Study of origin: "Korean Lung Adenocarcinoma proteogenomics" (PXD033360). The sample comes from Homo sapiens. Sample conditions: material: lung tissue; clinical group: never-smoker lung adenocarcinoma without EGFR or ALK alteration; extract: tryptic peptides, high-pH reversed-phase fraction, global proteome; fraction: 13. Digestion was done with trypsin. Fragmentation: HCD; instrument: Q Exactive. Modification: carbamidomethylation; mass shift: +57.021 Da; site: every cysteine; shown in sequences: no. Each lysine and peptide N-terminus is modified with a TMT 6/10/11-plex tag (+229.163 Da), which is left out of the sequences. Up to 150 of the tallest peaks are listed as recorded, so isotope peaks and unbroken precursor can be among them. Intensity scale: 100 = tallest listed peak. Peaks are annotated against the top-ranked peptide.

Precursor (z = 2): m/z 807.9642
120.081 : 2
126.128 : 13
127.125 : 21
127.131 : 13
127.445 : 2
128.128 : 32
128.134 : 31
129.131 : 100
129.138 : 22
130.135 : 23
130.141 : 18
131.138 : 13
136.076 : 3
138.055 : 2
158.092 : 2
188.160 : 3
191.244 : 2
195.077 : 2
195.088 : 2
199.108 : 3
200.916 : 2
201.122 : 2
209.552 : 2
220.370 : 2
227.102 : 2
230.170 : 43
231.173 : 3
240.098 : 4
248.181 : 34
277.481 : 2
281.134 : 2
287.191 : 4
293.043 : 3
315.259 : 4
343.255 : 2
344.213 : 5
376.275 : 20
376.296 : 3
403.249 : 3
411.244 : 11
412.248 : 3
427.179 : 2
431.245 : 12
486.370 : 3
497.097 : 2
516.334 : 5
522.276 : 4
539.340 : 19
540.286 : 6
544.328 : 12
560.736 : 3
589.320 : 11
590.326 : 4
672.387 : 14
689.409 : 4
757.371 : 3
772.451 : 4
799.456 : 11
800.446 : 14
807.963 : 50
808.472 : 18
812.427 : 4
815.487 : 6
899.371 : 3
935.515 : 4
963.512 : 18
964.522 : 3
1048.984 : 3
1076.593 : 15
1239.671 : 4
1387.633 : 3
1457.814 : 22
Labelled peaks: 376.28 y1 +K, 539.34 y2 +Y, 815.49 y4 +YI, 287.19 b1 +G, 344.21 b2 +G, 431.25 b3 +S, 544.33 b4 +I, 672.39 b5 +Q, 800.45 b6 +Q, 963.51 b7 +Y, 1076.59 b8 +I, 403.25 a3, 516.33 a4, 772.45 a6, 935.52 a7, 799.46 precursor-NH3^2, 807.96 precursor^2, 201.12 internal SI, 136.08 imm Y, 230.17 cleaved tag, 126.13 tag reporter, 127.13 tag reporter, 127.13 tag reporter, 128.13 tag reporter, 128.13 tag reporter, 129.13 tag reporter, 129.14 tag reporter, 130.14 tag reporter, 130.14 tag reporter, 131.14 tag reporter, 231.17 cleaved tag iso1, 808.47 precursor^2 iso1, 964.52 b7 iso1
Rank 1: GGSIQQYIYK
Certainty: high
Mods: only the fixed ones
Calculated monoisotopic mass: 1613.9183 Da
Bond coverage: 9 of 9
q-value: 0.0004
Protein match: Proteoglycan 4 (PRG4, Q92954)
Neutral mass: 1613.914 Da